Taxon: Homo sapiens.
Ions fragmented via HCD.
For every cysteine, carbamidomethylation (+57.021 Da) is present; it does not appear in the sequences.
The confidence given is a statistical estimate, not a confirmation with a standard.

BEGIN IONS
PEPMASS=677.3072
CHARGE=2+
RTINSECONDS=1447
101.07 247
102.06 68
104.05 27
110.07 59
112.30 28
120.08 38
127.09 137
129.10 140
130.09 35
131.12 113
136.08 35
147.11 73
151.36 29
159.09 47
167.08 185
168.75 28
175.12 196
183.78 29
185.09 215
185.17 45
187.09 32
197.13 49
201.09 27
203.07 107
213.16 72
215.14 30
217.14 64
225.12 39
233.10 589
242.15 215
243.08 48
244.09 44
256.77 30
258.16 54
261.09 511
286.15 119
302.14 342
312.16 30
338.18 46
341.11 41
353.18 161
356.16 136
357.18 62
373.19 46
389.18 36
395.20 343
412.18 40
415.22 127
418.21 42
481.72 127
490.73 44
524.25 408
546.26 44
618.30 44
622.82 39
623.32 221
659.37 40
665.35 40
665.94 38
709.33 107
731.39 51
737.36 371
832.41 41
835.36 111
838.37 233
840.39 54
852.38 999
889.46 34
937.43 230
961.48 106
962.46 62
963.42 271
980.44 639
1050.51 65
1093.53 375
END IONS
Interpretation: EMLQDNVEGYR
Probability correct: 99%
Also possible: n/a
Chemical formula: C56H88N16O21S
Theoretical neutral mass: 1352.6031 Da
Bond coverage: 9 of 10
Protein: Nucleoprotein TPR (TPR, P12270)
Protein positions: 726-736
Organism: Homo sapiens
Residues whose order the peaks leave open: E1-M2
Peaks accounted for: y(1)+ 175.12, y(2)+ 338.18, y(3)+ 395.20, y(4)+ 524.25, y(5)+ 623.32, y(5)++ 312.16, y(6)+ 737.36, y(7)+ 852.38, y(8)+ 980.44, y(8)++ 490.73, y(9)+ 1093.53, b(2)+ 261.09, y(7)-NH3+ 835.36, y(8)-NH3+ 963.42, y(8)-H2O++ 481.72, b(2)-H2O+ 243.08, b(3)-H2O+ 356.16, a(1)+ 102.06, a(2)+ 233.10, internal-LQ 242.15, internal-QD 244.09, internal-LQD 357.18, internal-MLQ 373.19, Imm-Q 101.07, Imm-M 104.05, Imm-Y 136.08
Another precursor seems to contribute: SDVLVEYQGEGR/2 at m/z 676.33, with b(2)+ 203.07, b(3)+ 302.14, b(4)+ 415.22, y(4)+ 418.21, y(5)+ 546.26, y(6)+ 709.33, y(7)+ 838.37, y(8)+ 937.43